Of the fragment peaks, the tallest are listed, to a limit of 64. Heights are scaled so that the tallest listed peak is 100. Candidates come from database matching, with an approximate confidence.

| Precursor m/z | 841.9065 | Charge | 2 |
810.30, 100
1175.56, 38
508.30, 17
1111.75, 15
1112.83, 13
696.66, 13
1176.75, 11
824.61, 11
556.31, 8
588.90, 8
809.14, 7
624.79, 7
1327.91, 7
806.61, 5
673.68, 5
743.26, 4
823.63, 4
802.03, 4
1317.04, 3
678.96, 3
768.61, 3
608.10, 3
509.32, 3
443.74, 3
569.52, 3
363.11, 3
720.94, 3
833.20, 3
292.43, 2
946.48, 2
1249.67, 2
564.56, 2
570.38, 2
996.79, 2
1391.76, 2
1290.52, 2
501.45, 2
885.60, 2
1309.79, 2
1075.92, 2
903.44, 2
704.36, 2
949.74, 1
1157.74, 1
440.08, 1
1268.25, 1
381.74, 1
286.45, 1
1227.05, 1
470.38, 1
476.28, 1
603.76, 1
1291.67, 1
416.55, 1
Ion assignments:
- 1175.56: y9
- 1391.76: y11
- 696.66: y11(2+)
- 292.43: b2
- 508.30: b4
- 1249.67: b10-H2O
- 509.32: b4+i
- 1176.75: y9+i
Proposed peptide: YKTDPEM(+15.99)EKELQR (confidence 0.99)
Monoisotopic mass: 1681.7981 Da
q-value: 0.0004
From protein: Periplakin (PPL, O60437)
Neutral mass: 1681.798 Da
Residues the ladder does not order: Y1-K2, T3-D4, P5-R13

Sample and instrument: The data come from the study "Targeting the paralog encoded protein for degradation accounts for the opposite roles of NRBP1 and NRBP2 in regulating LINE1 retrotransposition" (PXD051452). The sample was prepared from Homo sapiens. Sample conditions: strain: MCF-7; material: cells; extract: immunoprecipitate, in-gel trypsin digest. Enzyme: trypsin. Fragment tolerance: 0.5 m/z.